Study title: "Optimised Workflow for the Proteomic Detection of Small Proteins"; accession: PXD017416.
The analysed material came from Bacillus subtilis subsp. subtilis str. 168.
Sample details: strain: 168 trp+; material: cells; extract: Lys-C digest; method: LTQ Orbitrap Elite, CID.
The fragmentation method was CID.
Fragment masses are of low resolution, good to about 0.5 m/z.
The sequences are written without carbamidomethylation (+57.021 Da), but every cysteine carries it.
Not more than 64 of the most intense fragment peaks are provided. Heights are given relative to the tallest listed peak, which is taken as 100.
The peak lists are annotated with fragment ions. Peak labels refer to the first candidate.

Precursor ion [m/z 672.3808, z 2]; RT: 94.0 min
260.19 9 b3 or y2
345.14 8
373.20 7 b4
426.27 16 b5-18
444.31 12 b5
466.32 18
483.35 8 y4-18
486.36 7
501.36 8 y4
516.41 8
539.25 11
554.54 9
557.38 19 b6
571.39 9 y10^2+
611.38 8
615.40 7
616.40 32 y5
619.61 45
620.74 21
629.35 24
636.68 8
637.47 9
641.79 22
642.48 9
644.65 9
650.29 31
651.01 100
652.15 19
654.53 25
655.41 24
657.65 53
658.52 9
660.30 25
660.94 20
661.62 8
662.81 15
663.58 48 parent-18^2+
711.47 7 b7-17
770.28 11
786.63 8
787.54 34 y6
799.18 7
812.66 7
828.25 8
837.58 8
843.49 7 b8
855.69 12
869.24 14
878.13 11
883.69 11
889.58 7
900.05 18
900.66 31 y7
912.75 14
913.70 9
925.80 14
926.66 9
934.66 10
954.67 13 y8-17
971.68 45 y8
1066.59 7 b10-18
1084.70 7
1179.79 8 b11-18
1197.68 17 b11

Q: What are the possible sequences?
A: SDGLALK[+43.0058]DQLIK
Certainty: 90%